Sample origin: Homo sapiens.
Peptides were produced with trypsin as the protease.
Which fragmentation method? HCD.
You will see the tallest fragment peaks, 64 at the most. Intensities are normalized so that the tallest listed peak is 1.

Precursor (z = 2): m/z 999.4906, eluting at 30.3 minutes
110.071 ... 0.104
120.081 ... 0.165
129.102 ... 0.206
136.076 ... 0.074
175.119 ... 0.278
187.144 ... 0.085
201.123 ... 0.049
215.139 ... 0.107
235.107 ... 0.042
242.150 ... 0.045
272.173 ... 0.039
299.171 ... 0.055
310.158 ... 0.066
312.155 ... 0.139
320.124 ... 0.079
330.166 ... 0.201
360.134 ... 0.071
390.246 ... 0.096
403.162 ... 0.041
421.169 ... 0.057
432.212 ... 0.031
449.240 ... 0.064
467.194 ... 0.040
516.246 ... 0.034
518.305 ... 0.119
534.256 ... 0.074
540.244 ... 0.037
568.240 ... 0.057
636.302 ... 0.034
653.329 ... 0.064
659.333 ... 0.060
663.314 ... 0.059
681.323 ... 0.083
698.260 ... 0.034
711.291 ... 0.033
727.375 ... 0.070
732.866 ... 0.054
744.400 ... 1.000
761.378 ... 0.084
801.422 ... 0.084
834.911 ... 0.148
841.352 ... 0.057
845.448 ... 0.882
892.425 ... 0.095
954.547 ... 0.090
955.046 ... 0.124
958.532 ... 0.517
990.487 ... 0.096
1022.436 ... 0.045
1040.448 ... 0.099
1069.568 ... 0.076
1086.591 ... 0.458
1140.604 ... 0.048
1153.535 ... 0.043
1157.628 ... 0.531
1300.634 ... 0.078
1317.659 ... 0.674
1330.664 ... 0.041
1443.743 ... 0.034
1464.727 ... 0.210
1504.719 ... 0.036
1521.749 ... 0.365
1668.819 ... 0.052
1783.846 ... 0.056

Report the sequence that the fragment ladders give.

Precursor m/z 999.4906, charge 2+, neutral mass 1996.967 Da.

y ions in order from the C-terminus, measured from water plus a proton (19.018):
y1 175.119: +156.101 = R
y3 390.246: +215.127 = a gap that may be K + S (this step gives no order)
y4 518.305: +128.059 = Q
y6 744.400: +226.095 = a gap that may be E + P (this step gives no order)
y7 845.448: +101.048 = T
y8 958.532: +113.084 = L/I
y9 1086.591: +128.059 = Q
y10 1157.628: +71.037 = A
y11 1317.659: +160.031 = C(+57.02)
y12 1464.727: +147.068 = F
y13 1521.749: +57.022 = G
y14 1668.819: +147.070 = F
y15 1783.846: +115.027 = D
From the final y ion to the whole peptide (MH+): 214.13 = a gap that may be L/I + T (this step gives no order)

The b series is read from the N-terminus and starts from a proton (1.007):
b2 215.139: +214.132 = a gap that may be L/I + T (this step gives no order)
b3 330.166: +115.027 = D
b5 534.256: +204.090 = a gap that may be F + G (this step gives no order)
b6 681.323: +147.067 = F
b7 841.352: +160.029 = C(+57.02)
b9 1040.448: +199.096 = a gap that may be A + Q (this step gives no order)
b10 1153.535: +113.087 = L/I

Result: <214.132>DFGFC(cam)AQLT<226.095>Q<215.127>R, incomplete where a mass is shown. L = Leu or Ile.

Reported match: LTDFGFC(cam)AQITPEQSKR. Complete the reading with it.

214.132 Da is LT, whose residues add up to 214.132.
226.095 Da is PE, whose residues add up to 226.095.
215.127 Da is SK, whose residues add up to 215.127.
The whole peptide comes to 1996.968 Da, against 1996.967 measured.

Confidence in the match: secure
Fragment assignments: 120.081 is imm F, 175.119 is y1, 187.144 is a2, 215.139 is b2, 242.150 is internal-QI, 312.155 is b3-H2O, 320.124 is internal-DFG, 330.166 is b3, 360.134 is internal-C(cam)AQ, 390.246 is y3, 421.169 is internal-TDFG, 467.194 is internal-DFGF, 516.246 is b5-H2O, 518.305 is y4, 534.256 is b5, 653.329 is a6, 659.333 is y11++, 663.314 is b6-H2O, 681.323 is b6, 727.375 is y6-NH3, 732.866 is y12++, 744.400 is y6, 761.378 is y13++, 834.911 is y14++, 841.352 is b7, 845.448 is y7, 892.425 is y15++, 958.532 is y8, 990.487 is precursor-H2O++, 1022.436 is b9-H2O, 1040.448 is b9, 1069.568 is y9-NH3, 1086.591 is y9, 1140.604 is y10-NH3, 1153.535 is b10, 1157.628 is y10, 1300.634 is y11-NH3, 1317.659 is y11, 1464.727 is y12, 1504.719 is y13-NH3, 1521.749 is y13, 1668.819 is y14, 1783.846 is y15